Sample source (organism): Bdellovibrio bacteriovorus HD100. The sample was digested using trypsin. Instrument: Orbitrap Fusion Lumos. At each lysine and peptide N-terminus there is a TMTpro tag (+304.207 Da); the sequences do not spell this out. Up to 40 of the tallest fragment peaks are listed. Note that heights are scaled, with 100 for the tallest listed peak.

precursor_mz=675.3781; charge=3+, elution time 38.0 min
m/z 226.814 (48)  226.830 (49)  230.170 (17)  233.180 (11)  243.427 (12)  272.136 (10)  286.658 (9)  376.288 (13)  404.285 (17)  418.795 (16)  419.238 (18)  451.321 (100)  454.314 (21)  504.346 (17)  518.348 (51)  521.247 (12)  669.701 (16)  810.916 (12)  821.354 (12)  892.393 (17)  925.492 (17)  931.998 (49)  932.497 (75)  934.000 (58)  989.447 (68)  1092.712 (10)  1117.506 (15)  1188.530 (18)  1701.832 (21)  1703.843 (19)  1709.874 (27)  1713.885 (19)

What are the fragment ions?
y4 521.247
y7 +GNE 821.354
y8 +A 892.393
y9 +P 989.447
y10 +Q 1117.506
y11 +A 1188.530
y12²⁺ +K 810.916
b1 +V 404.285
b2²⁺ +K 418.795
b3²⁺ +A 454.314
b4²⁺ +Q 518.348
b12²⁺ 925.492
y2-NH3 272.136
a1 376.288
precursor-NH3³⁺ 669.701

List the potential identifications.
VKAQPAGNETMNR [almost certain]